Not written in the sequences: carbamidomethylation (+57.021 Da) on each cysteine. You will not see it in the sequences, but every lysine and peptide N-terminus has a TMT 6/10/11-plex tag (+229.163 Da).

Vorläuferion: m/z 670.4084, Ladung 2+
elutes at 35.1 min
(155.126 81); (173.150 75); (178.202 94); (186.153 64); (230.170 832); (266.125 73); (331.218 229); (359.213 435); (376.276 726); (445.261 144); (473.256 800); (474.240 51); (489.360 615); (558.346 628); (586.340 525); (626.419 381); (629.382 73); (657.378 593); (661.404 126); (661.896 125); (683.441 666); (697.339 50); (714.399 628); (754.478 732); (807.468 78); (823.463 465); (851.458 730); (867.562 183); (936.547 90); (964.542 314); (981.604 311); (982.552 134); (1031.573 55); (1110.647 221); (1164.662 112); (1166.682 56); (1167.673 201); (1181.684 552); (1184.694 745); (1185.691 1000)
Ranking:
1. ENIAGHLK (prob. 99%)
Chemical formula: C54[13C]8H104N14[15N]2O16; Calculated mass: 1338.8025 Da; Mass error: -0.2 ppm; Matched intensity: 74%; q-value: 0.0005; Precursor neutral mass: 1338.802 Da; Residues the ladder does not order: none
Fragment ions: 376.276 (y(1)); 489.360 (y(2)); 626.419 (y(3)); 683.441 (y(4)); 754.478 (y(5)); 867.562 (y(6)); 981.604 (y(7)); 359.213 (b(1)); 473.256 (b(2)); 586.340 (b(3)); 657.378 (b(4)); 714.399 (b(5)); 851.458 (b(6)); 964.542 (b(7)); 331.218 (a(1)); 445.261 (a(2)); 558.346 (a(3)); 629.382 (a(4)); 823.463 (a(6)); 936.547 (a(7)); 661.404 (p-H2O^2); 661.896 (p-NH3^2); 266.125 (int AGH); 230.170 (intact tag)

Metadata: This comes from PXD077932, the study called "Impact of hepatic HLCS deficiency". The sample analysed here came from Mus musculus. Conditions of this sample: run type: fraction series; material: liver; genotype: Hlcs floxed; time: 24 h fasted; tmt mix: eGFP-injected control and iCre-injected Hlcs liver knockout; fraction: 4. The sample was digested using trypsin. Run on Orbitrap Fusion Lumos, fragmented with HCD.